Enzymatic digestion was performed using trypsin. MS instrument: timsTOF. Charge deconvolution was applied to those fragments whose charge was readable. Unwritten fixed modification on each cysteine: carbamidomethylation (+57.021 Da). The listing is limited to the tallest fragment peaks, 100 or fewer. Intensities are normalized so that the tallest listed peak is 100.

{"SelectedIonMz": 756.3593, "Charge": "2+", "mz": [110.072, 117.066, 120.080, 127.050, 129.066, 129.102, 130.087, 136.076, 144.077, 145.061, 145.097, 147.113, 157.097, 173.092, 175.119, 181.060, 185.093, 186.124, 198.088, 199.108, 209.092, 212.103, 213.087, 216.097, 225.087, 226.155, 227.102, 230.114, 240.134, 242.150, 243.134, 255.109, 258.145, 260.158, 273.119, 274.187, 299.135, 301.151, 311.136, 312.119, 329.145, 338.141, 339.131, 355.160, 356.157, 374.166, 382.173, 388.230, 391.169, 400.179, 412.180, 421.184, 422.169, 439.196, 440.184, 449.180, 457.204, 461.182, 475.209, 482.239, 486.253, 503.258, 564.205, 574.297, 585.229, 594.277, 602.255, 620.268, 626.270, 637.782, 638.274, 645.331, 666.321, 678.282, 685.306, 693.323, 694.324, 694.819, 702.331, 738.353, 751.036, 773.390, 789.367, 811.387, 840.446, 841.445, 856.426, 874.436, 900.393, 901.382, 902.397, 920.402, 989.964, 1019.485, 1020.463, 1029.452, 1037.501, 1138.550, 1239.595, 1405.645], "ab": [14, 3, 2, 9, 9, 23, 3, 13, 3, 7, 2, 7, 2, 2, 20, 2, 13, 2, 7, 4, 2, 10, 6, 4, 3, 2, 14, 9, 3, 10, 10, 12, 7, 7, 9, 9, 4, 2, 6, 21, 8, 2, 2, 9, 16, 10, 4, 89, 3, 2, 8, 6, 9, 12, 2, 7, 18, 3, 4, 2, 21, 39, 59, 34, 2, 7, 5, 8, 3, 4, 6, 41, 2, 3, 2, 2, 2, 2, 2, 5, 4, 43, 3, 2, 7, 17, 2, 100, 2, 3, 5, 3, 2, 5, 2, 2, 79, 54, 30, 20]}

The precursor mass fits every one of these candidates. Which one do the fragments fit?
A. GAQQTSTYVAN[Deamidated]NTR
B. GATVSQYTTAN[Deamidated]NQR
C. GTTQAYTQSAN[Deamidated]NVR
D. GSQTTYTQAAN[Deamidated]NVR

It is D, GSQTTYTQAAN[Deamidated]NVR.

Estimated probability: 0.98
Assigned peaks: a2 (117.066), b2-H2O (127.050), imm Y (136.076), b2 (145.061), y1 (175.119), SQ-H2O internal (198.088), QT-H2O internal (212.103), SQ internal (216.097), QT internal (230.114), b3-H2O (255.109), b3 (273.119), y2 (274.187), TQA internal (301.151), N[Deamidated]NV internal (329.145), b4-H2O (356.157), b4 (374.166), y3 (388.230), AN[Deamidated]NV internal (400.179), b5-H2O (457.204), y4 (503.258), y5 (574.297), b6-H2O (620.268), b6 (638.274), y6 (645.331), y7 (773.390), y8-H2O (856.426), y8 (874.436), b9-H2O (920.402), y9-H2O (1019.485), y9 (1037.501), y10 (1138.550), y11 (1239.595)